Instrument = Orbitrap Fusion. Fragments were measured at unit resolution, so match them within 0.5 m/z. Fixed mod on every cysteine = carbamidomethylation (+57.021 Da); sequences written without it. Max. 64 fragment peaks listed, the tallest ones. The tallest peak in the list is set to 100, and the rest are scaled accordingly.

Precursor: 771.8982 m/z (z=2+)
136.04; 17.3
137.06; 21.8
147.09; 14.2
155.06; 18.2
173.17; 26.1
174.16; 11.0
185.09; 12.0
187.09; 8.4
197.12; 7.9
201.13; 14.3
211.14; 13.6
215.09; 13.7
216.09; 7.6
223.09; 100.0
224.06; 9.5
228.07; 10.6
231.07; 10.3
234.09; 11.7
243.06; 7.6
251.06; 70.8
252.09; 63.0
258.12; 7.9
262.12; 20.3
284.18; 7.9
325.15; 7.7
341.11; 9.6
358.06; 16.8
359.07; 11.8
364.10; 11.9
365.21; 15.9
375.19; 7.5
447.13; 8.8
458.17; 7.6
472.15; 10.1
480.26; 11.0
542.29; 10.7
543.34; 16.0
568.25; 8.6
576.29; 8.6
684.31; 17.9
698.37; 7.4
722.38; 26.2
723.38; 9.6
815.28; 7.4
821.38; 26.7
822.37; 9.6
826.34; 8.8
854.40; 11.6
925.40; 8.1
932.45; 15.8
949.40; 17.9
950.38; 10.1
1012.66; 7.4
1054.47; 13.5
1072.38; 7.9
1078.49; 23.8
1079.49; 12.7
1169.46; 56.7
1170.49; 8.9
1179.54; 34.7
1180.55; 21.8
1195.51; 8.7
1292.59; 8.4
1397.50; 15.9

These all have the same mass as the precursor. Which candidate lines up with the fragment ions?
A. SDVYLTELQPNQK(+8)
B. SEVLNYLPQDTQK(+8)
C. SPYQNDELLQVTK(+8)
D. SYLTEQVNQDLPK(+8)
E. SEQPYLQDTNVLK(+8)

D fits best. Matched b and y ion counts: 2 for A, 2 for B, 3 for C, 12 for D and 1 for E.

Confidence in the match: 99%
Annotated peaks: 136.04: imm(Y) | 137.06: y1-H2O | 155.06: y1 | 223.09: a2 | 234.09: y2-H2O | 251.06: b2 | 364.10: b3 | 365.21: y3 | 447.13: b4-H2O | 480.26: y4 | 576.29: b5-H2O | 722.38: y6 | 723.38: y6 13C | 821.38: y7 or b7 | 932.45: y8-NH3 | 949.40: y8 | 950.38: y8 13C | 1078.49: y9 | 1079.49: y9 13C | 1179.54: y10 | 1180.55: y10 13C | 1292.59: y11